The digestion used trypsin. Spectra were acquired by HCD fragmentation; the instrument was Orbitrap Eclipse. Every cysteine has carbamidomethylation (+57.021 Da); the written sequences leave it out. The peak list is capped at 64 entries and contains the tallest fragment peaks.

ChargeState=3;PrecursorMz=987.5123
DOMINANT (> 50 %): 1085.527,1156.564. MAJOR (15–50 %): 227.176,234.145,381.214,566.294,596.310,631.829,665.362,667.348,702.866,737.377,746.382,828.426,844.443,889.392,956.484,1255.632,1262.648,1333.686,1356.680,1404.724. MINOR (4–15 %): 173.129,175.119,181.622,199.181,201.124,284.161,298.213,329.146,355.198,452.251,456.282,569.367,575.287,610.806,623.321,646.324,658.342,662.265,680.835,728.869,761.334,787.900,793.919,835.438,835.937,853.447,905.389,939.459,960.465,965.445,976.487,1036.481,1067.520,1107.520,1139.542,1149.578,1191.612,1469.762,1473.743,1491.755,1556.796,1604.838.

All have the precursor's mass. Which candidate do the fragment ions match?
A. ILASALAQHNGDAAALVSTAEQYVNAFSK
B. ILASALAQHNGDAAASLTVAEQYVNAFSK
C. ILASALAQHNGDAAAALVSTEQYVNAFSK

B, ILASALAQHNGDAAASLTVAEQYVNAFSK.

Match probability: 0.99
Fragment ions:
- SL-CO internal, 173.129
- a2, 199.181
- SL internal, 201.124
- b2, 227.176
- y2, 234.145
- b3, 298.213
- AEQ internal, 329.146
- y3, 381.214
- y4, 452.251
- b5, 456.282
- y5, 566.294
- b6, 569.367
- b12^2, 596.310
- b13-NH3^2, 623.321
- b13^2, 631.829
- b14-H2O^2, 658.342
- y6, 665.362
- b14^2, 667.348
- b15^2, 702.866
- b16-H2O^2, 737.377
- b16^2, 746.382
- b17-H2O^2, 793.919
- y7, 828.426
- b18-H2O^2, 844.443
- b18^2, 853.447
- y8-NH3, 939.459
- y8, 956.484
- y9-H2O, 1067.520
- y9, 1085.527
- y10-NH3, 1139.542
- y10, 1156.564
- b12, 1191.612
- y11, 1255.632
- b13, 1262.648
- b14, 1333.686
- y12, 1356.680
- b15, 1404.724
- y13, 1469.762
- b16-H2O, 1473.743
- b16, 1491.755
- y14, 1556.796
- b17, 1604.838